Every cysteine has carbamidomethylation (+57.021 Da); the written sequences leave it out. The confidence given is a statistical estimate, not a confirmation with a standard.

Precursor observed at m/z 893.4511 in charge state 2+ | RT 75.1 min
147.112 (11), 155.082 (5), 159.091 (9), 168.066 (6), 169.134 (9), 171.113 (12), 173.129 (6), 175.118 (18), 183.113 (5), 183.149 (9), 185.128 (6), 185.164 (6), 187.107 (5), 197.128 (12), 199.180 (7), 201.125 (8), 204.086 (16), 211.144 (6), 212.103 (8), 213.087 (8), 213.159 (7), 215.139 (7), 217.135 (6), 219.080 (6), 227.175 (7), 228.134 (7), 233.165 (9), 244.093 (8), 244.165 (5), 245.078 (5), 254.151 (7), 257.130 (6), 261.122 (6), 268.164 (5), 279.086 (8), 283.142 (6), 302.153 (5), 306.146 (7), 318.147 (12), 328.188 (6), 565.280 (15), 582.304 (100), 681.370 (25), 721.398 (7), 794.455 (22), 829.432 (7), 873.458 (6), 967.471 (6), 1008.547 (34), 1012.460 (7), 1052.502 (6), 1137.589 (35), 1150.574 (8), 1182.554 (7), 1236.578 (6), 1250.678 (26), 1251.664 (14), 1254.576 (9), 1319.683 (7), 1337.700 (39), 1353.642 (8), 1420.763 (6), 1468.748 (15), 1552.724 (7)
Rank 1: VAM[Oxidation]MSLEDVLVPYFR - 0.98
Mods: oxidation on M3 | Precursor mass error: +2.0 ppm | Share of listed intensity explained: 61% | Cleavages seen: 10 of 14 | Source protein: Alpha-1-antichymotrypsin (SERPINA3, A0A6J2AZ20) | Location: 239-253 | Neutral mass: 1784.888 Da | Order not shown by the fragments: V1-A2, D8-V9, P12-F14
What each peak is: [(175.118, "y1"), (582.304, "y4"), (681.370, "y5"), (794.455, "y6"), (1008.547, "y8"), (1137.589, "y9"), (1250.678, "y10"), (1337.700, "y11"), (1468.748, "y12"), (171.113, "b2"), (318.147, "b3"), (565.280, "y4-NH3"), (1319.683, "y11-H2O"), (254.151, "b3-CH4SO"), (169.134, "int. VP-CO"), (173.129, "int. SL-CO"), (183.113, "int. SL-H2O"), (185.164, "int. VL-CO"), (197.128, "int. VP"), (201.125, "int. SL"), (213.159, "int. VL"), (219.080, "int. AM[Oxidation]"), (245.078, "int. ED"), (261.122, "int. PY"), (328.188, "int. DVL")]

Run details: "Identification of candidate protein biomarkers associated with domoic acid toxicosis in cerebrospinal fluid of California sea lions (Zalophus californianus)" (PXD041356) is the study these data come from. Species of origin: Zalophus californianus. Post-mortem CSF (100 µg protein) lysed in SDS/TEAB, reduced with DTT, alkylated with chloroacetamide, S-Trap trypsin digestion, C18 cleanup; nano-LC C18 65 min gradient on Orbitrap Fusion Lumos, positive mode, DDA with HCD. Conditions of this sample: material: cerebrospinal fluid; setting: stranded animals in rehabilitation, collected post-mortem. The digestion used trypsin. The instrument in this experiment was Orbitrap Fusion Lumos.